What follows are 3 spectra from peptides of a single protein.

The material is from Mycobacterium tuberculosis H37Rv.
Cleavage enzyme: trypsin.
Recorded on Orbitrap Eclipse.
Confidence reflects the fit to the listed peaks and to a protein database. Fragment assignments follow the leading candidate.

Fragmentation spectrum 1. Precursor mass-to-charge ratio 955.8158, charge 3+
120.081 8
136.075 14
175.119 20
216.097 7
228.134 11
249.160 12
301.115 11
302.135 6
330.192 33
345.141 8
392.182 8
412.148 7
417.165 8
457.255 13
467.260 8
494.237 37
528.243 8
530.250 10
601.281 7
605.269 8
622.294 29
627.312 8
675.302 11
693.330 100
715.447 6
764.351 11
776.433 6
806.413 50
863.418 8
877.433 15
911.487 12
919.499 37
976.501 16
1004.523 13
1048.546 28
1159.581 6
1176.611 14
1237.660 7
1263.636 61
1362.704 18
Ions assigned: 175.119: y1 | 494.237: y4 | 622.294: y5 | 693.330: y6 | 806.413: y7 | 919.499: y8 | 1048.546: y9 | 1176.611: y10 | 1263.636: y11 | 1362.704: y12 | 392.182: b3 | 877.433: b8 | 976.501: b9 | 605.269: y5-17 | 1159.581: y10-17 | 675.302: b6-18 | 249.160: a2 | 216.097: int(SQ) | 228.134: int(VQ) | 301.115: int(QGD) | 302.135: int(TEA) | 345.141: int(SQE) | 417.165: int(DTEA) | 120.081: immonium F | 136.075: immonium Y
Possible sequences:
1. YLDTEAIAVVQGDGAVSQELIAQGFDR - high

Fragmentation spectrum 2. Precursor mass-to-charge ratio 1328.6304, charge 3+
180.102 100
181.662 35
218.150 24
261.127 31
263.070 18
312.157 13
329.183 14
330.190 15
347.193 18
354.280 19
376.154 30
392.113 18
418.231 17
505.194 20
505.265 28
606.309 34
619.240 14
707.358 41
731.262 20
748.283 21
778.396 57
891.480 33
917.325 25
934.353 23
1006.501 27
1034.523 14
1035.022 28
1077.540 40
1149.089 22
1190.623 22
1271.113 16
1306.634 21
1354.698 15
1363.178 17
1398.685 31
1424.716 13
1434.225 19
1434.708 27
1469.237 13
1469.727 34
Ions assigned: 218.150: y2 | 347.193: y3 | 418.231: y4 | 505.265: y5 | 606.309: y6 | 707.358: y7 | 778.396: y8 | 891.480: y9 | 1006.501: y10 | 1077.540: y11 | 1190.623: y12 | 1424.716: y14 | 1034.523: y19^2+ | 1469.237: y28^2+ | 261.127: b2 | 376.154: b3 | 505.194: b4 | 619.240: b5 | 748.283: b6 | 934.353: b8 | 329.183: y3-18 | 312.157: b3-64 | 731.262: b6-17 | 917.325: b8-17 | 263.070: int(M[Oxidation]D) | 392.113: int(M[Oxidation]DE) | 1035.022: y19^2+ 13C | 1469.727: y28^2+ 13C
Possible sequences:
1. LM[Oxidation]DENEDAIAAALAEDLDRNPFEAYLADIATTSAEAK - high

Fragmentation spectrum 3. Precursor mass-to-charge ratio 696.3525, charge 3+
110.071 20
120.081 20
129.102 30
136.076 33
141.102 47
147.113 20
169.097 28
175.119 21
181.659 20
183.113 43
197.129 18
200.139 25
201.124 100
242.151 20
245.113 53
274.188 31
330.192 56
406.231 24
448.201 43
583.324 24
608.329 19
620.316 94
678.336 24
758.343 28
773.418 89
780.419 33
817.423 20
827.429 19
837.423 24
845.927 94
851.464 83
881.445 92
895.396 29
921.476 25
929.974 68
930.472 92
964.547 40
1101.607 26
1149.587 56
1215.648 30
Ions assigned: 147.113: y1 | 406.231: y4 | 780.419: y7 | 851.464: y8 | 964.547: y9 | 1101.607: y10 | 1215.648: y11 | 608.329: y11^2+ | 845.927: y16^2+ | 881.445: y17^2+ | 929.974: y18^2+ | 620.316: y18^3+ | 129.102: y1-18 | 200.139: y2-18 | 201.124: a2 | 141.102: int(PA-28) | 169.097: int(PA) | 197.129: int(VP) | 110.071: immonium H | 120.081: immonium F | 930.472: y18^2+ 13C
Possible sequences:
1. EVPAGGMMVNHLAFQVSTAK - high

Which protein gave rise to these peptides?
Aldehyde dehydrogenase (Rv0147, P96824).

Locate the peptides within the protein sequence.
LMDENEDAIAAALAEDLDRNPFEAYLADIATTSAEAK (80-116), YLDTEAIAVVQGDGAVSQELIAQGFDR (201-227), EVPAGGMMVNHLAFQVSTAK (429-448).

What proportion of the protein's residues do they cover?
84 of 506 residues (17%).